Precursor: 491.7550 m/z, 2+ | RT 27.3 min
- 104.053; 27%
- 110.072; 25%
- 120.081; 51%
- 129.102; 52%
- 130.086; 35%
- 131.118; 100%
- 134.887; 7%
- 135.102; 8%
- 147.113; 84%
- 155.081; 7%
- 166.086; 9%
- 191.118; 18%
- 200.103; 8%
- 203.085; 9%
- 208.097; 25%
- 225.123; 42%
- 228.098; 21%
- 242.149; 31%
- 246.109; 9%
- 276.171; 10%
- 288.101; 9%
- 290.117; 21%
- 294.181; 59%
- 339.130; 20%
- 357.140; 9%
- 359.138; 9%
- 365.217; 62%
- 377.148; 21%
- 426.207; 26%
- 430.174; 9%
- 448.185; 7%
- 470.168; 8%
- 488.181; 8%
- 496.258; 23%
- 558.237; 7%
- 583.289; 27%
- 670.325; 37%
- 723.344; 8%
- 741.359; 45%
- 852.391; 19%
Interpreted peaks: 147.11 -> y1, 294.18 -> y2, 365.22 -> y3, 496.26 -> y4, 583.29 -> y5, 670.33 -> y6, 741.36 -> y7, 242.15 -> b2, 129.10 -> y1-18, 130.09 -> y1-17, 276.17 -> y2-18, 723.34 -> y7-18, 852.39 -> y8-17, 426.21 -> y8-18^2, 225.12 -> b2-17, 200.10 -> int QA, 203.09 -> int MA, 228.10 -> int ASS-18, 246.11 -> int ASS, 290.12 -> int SMA, 377.15 -> int ASSM, 104.05 -> imm. M, 120.08 -> imm. F
Match: IQASSMAFK
Certainty: secure, 99%
Lower-ranked matches: none
Modifications: none
Mass error: +0.1 ppm
Cleavages seen: 7 of 8
From protein: Transgelin-2 (Tagln2, Q9WVA4)
Position in protein: 80-88
Protein's organism: Mus musculus
Order taken from the database: I1-Q2

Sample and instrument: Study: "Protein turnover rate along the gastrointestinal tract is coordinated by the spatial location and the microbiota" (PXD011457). The biological material was derived from Mus musculus. The study measures protein turnover and expression of intestinal epithelial cell proteins in mice by in vivo stable isotope labelling over time. Five intestinal segments are compared, and germ-free mice are compared with conventionally raised mice. Sample conditions: treatment: germ-free. The peptides result from digestion with trypsin. MS2 fragmentation method: HCD.